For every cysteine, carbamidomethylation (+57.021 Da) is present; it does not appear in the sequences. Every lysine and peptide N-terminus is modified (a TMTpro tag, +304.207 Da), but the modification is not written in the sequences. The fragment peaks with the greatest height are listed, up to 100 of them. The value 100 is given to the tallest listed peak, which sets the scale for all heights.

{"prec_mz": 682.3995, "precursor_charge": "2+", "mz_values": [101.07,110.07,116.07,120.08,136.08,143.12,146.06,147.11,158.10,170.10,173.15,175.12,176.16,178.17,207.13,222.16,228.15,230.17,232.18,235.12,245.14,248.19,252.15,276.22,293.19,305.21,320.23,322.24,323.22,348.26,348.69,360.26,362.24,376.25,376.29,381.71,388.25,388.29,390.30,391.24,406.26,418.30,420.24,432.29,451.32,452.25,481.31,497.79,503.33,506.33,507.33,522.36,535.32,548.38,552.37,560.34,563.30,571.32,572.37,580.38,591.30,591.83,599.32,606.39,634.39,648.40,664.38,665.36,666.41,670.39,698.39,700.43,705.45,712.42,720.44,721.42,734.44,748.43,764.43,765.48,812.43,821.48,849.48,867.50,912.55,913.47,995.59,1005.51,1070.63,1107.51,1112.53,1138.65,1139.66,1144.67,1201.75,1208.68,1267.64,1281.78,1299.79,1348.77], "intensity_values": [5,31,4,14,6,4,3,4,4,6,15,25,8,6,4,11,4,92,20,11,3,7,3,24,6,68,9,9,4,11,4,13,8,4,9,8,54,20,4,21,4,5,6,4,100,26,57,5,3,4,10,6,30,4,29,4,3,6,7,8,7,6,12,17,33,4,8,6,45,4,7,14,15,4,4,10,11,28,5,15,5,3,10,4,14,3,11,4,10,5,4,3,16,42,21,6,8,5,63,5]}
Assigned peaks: imm(F) = 120.08, whole tag = 305.21, y1 = 451.32, b1 = 452.25, b2-CH4SO = 535.32, y2 = 552.37, a2 = 571.32, b2 = 599.32, b5-CH4SO = 748.43, y5 = 765.48, b5 = 812.43, b6-CH4SO = 849.48, y6 = 912.55, b6 = 913.47
Top candidate: M[+15.9949]FAAATK
Chance of being right: 90%
Modified residues: oxidation on M1
Elemental formula: C49[13C]14H104N10[15N]4O16S
Monoisotopic mass: 1362.7827 Da
Precursor error: +1.3 ppm
Matched intensity: 26%
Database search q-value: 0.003
Neutral mass: 1362.784 Da

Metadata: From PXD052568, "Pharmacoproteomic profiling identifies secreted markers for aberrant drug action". The sample was sourced from Homo sapiens. Sample details: strain: HepaRG. The protein sample was treated with trypsin for digestion.